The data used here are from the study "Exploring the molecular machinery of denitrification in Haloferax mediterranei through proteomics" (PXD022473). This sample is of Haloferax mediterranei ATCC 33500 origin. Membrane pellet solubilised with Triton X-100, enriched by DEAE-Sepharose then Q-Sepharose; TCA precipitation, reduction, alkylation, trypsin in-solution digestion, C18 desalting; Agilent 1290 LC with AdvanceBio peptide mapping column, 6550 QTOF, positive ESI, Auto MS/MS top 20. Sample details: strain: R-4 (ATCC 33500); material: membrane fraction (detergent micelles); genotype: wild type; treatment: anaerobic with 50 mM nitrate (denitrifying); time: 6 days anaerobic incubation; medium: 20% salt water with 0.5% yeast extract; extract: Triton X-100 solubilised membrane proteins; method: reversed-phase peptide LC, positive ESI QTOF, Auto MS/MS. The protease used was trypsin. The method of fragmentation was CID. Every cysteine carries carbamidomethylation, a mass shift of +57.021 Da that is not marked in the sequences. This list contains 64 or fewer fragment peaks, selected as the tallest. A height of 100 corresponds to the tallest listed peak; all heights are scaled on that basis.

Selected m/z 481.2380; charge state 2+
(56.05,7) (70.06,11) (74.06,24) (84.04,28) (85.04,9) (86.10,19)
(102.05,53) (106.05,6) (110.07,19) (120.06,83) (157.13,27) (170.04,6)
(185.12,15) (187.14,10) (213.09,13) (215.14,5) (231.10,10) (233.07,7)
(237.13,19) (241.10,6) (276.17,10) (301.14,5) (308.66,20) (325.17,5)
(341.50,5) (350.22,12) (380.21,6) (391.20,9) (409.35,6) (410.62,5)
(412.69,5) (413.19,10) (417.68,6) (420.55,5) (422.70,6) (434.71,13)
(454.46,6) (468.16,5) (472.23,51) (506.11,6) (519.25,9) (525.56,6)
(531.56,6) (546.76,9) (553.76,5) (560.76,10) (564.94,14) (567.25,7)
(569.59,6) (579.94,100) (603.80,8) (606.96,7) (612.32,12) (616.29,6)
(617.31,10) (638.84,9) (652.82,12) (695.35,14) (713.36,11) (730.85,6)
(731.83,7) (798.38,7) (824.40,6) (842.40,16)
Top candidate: VHLFDTET (high, 98%)
Modified residues: none
Chemical formula: C43H64N10O15
Calculated mass: 960.4553 Da
Precursor error: +6.4 ppm
Bond coverage: 5 of 7
Observed mass: 960.461 Da
Specificity: one end was not made by the enzyme
Order taken from the database: V1-H2, F4-D5
Fragment assignments: [(74.06, "imm. T"), (84.04, "imm. E-H2O"), (86.10, "imm. L/I"), (102.05, "y1-H2O"), (110.07, "imm. H"), (120.06, "y1"), (231.10, "y2-H2O"), (237.13, "b2"), (350.22, "b3"), (422.70, "y7-H2O^2"), (472.23, "precursor-H2O^2"), (612.32, "b5"), (695.35, "b6-H2O"), (713.36, "b6"), (824.40, "b7-H2O"), (842.40, "b7")]